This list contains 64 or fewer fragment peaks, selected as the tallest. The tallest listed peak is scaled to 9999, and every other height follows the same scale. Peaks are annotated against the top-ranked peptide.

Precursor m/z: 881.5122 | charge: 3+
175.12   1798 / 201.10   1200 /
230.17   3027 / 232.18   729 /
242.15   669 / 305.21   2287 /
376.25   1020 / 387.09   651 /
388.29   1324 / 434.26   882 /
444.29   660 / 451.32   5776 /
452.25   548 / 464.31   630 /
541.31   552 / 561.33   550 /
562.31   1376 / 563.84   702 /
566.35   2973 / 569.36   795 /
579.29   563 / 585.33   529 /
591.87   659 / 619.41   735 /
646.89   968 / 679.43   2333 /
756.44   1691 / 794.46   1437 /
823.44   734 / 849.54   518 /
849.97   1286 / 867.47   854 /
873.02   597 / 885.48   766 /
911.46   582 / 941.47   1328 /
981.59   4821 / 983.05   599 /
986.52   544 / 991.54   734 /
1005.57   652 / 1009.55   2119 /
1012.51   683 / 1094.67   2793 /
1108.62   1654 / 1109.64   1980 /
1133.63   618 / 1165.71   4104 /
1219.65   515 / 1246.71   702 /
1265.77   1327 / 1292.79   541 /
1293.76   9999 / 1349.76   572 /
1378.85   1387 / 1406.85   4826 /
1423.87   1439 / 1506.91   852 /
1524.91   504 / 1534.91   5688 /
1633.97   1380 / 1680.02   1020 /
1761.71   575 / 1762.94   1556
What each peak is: 451.32 -> y1 +K(tmtpro), 566.35 -> y2 +D, 679.43 -> y3 +L, 794.46 -> y4 +D, 1009.55 -> y6 +QS, 1108.62 -> y7 +V, 1349.76 -> y9 +LQ, 434.26 -> b1 +(tmtpro)-E, 981.59 -> b3 +K(tmtpro)D, 1094.67 -> b4 +L, 1165.71 -> b5 +A, 1293.76 -> b6 +Q, 1406.85 -> b7 +L, 1534.91 -> b8 +Q, 1633.97 -> b9 +V, 991.54 -> y6-H2O, 1219.65 -> y8-NH3, 849.54 -> b2-NH3, 1265.77 -> a6, 1378.85 -> a7, 1506.91 -> a8, 242.15 -> internal QL, 305.21 -> tag ion
Proposed sequence: (tmtpro)-EK(tmtpro)DLAQLQVQSDLDK(tmtpro)
Chance of being right: 99%
PTMs: a TMTpro tag on the N-terminus, a TMTpro tag on K2 and a TMTpro tag on K15 | Molecular formula: C97[13C]21H199N23[15N]6O37 | Mass error: +1.5 ppm | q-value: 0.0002 | Protein match: Rootletin (Crocc, Q8CJ40) | Location: 380-394 | Organism: Mus musculus | Neutral mass: 2641.515 Da

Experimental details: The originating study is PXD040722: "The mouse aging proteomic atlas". Material from Mus musculus was analysed. Experimental condition: strain: C57BL/6J; genotype: wild type; mixed in run: ages 6, 15, 24 and 30 months. Peptides were produced with trypsin as the protease. Measured on Orbitrap Fusion Lumos.